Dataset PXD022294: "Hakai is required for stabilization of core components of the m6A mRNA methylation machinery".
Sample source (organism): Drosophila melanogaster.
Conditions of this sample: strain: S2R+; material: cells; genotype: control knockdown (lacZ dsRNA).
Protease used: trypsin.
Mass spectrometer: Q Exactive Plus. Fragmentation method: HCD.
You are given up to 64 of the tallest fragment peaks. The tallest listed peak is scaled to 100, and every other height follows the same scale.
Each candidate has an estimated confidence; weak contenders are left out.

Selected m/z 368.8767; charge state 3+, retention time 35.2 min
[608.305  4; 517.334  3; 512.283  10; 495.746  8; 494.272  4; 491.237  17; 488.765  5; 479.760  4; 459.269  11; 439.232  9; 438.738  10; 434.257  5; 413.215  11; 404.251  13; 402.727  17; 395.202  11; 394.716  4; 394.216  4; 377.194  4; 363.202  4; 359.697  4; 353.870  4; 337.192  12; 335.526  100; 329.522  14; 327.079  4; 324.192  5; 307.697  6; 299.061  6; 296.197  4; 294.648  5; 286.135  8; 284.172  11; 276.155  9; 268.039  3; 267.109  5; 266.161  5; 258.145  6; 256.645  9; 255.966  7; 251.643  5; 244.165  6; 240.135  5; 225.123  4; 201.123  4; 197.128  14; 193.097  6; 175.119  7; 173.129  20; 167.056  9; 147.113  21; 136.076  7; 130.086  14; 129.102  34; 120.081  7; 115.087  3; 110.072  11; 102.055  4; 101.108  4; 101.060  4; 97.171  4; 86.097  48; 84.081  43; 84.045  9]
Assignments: 147.113 y1, 276.155 y2, 404.251 y3, 517.334 y4, 307.697 y5²⁺, 377.194 b3, 491.237 b4, 294.648 b5²⁺, 479.760 b8²⁺, 129.102 y1-H2O, 130.086 y1-NH3, 258.145 y2-H2O, 434.257 y7-NH3²⁺, 286.135 b5-NH3²⁺, 193.097 a2, 363.202 precursor-NH3³⁺, 84.045 imm E-H2O, 84.081 imm K-NH3, 86.097 imm L/I, 101.108 imm K, 102.055 imm E, 136.076 imm Y
Likeliest peptide: GYRNPLKEK 0.99
Theoretical neutral mass: 1103.6087 Da
Precursor error: -0.4 ppm
Bond coverage: 6 of 8
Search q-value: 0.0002
Source protein: ABC-type glutathione-S-conjugate transporter (MRP, Q8T9C5)
Location: 247-255
Species: Drosophila melanogaster
Measured neutral mass: 1103.608 Da
Residues the ladder does not order: G1-R3